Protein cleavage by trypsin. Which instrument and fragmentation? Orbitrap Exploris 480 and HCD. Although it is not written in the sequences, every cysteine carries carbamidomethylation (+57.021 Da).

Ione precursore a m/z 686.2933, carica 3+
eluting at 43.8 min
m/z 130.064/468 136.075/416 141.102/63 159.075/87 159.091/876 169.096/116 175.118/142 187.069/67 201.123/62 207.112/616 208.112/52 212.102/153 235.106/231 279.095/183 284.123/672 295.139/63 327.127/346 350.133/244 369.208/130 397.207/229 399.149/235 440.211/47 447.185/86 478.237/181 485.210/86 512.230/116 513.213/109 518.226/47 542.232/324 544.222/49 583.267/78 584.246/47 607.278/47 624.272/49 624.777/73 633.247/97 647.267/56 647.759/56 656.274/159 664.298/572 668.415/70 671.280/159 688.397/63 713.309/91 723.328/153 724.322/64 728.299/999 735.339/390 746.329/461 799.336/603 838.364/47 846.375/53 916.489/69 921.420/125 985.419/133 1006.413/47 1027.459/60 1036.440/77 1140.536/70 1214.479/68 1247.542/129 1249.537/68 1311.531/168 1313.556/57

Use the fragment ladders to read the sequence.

In neutral form, the 3+ precursor at m/z 686.2933 has a mass of 2055.858 Da.

For the y series, read from the C-terminus and start from water plus a proton (19.018):
y1 175.118: +156.100 = R
y3 485.210: +310.092 = a gap that fits M(+15.99) + Y (order open)
y4 542.232: +57.022 = G
y5 671.280: +129.048 = E
y6 728.299: +57.019 = G
y7 799.336: +71.037 = A
y8 985.419: +186.083 = W
y10 1214.479: +229.060 = a gap that fits D + N (order open)
y11 1311.531: +97.052 = P
Subtracting the last y ion from MH+: 745.33 = residues not identified by this step

b ions read from the N-terminal end; the starting point is a proton (1.007):
b2 235.106: +234.099 = a gap that fits A + Y, or F + S, or H + P (order open)
b3 350.133: +115.027 = D
b4 447.185: +97.052 = P
b5 518.226: +71.041 = A
b6 633.247: +115.021 = D
b7 746.329: +113.082 = L/I

So far the sequence reads [234.099]DPADLP[229.060]WAGEG[310.092]R, with masses in place of the unread parts. L = Leu or Ile.

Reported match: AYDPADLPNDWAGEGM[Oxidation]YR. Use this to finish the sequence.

234.099 = AY (calculated 234.100)
229.060 = ND (calculated 229.070)
310.092 = M[Oxidation]Y (calculated 310.099)
Peptide mass: 2055.863 Da (calculated).

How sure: near certain
Peaks accounted for: y1 = 175.118 | y3 = 485.210 | y4 = 542.232 | y5 = 671.280 | y6 = 728.299 | y7 = 799.336 | y8 = 985.419 | y10 = 1214.479 | y11 = 1311.531 | y11(2+) = 656.274 | b2 = 235.106 | b3 = 350.133 | b4 = 447.185 | b5 = 518.226 | b6 = 633.247 | b7 = 746.329 | y4-CH4SO = 478.237 | y5-CH4SO = 607.278 | y6-CH4SO = 664.298 | y7-CH4SO = 735.339 | y8-CH4SO = 921.420 | y9-CH4SO = 1036.440 | y11-CH4SO = 1247.542 | y11-CH4SO(2+) = 624.272 | y11-H2O(2+) = 647.267 | y11-NH3(2+) = 647.759 | a2 = 207.112 | PA-CO internal = 141.102 | AD-CO internal = 159.075 | PA internal = 169.096 | AD internal = 187.069 | PN internal = 212.102 | YD internal = 279.095 | DPA internal = 284.123 | PND internal = 327.127 | PADL internal = 397.207 | DPAD internal = 399.149 | DLPN internal = 440.211 | PNDWA internal = 584.246 | immonium Y = 136.075 | immonium W = 159.091 | y11-CH4SO(2+)+i = 624.777